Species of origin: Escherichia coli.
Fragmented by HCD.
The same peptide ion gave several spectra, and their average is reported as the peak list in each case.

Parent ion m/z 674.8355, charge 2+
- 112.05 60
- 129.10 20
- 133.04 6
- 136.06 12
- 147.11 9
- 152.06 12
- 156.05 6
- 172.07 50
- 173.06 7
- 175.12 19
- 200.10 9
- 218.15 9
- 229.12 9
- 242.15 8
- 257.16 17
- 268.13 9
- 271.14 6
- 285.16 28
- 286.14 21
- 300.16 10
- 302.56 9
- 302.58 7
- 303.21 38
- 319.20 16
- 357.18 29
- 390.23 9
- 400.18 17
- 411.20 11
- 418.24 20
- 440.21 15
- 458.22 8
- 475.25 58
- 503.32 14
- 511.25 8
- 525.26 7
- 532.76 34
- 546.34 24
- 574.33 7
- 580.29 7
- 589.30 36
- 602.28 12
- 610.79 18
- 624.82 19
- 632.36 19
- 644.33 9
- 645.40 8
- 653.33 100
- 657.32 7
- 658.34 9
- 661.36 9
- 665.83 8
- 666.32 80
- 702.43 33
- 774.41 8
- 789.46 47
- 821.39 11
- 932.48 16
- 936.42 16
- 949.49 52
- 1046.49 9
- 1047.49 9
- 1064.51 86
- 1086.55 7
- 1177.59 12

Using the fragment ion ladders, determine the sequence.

At charge 2+, a precursor m/z of 674.8355 gives a neutral mass of 1347.656 Da.

y ions in order from the C-terminus, measured from water plus a proton (19.018):
y1 147.11: +128.09 = K
y2 303.21: +156.10 = R
y3 418.24: +115.03 = D
y4 546.34: +128.10 = K
y5 645.40: +99.06 = V
y6 702.43: +57.03 = G
y7 789.46: +87.03 = S
y ion 949.49: +160.03 = a gap that fits C + G (order open)
y ion 1064.51: +115.02 = D
y ion 1177.59: +113.08 = L/I
Last y -> MH+ (whole peptide): 171.07 = a gap that fits G + N (order open)

b series, N-terminal residue first, counted from a proton (1.007):
b2 172.07: +171.06 = a gap that fits G + N (order open)
b3 285.16: +113.09 = L/I
b4 400.18: +115.02 = D

What the steps support is (171.06 Da)LD(160.03 Da)SGVKDRK; they leave the rest open. Any L could be I.

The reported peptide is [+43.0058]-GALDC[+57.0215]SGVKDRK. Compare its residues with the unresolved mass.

171.06 Da is [+43.0058]-GA, whose residues add up to 171.064.
160.03 Da is C[+57.0215], whose residues add up to 160.031.
Its calculated mass is 1347.656 Da, and the precursor gives 1347.656.

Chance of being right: 0.99
Ion assignments: 147.11 y1, 303.21 y2, 418.24 y3, 546.34 y4, 645.40 y5, 702.43 y6, 789.46 y7, 949.49 y8, 475.25 y8++, 1064.51 y9, 532.76 y9++, 1177.59 y10, 589.30 y10++, 624.82 y11++, 172.07 b2, 285.16 b3, 400.18 b4, 129.10 y1-H2O, 1047.49 y9-NH3, 580.29 y10-H2O++, 257.16 a3, 665.83 precursor-H2O++, 666.32 precursor-NH3++, 229.12 internal LD, 300.16 internal ALD, 133.04 imm. C(cam)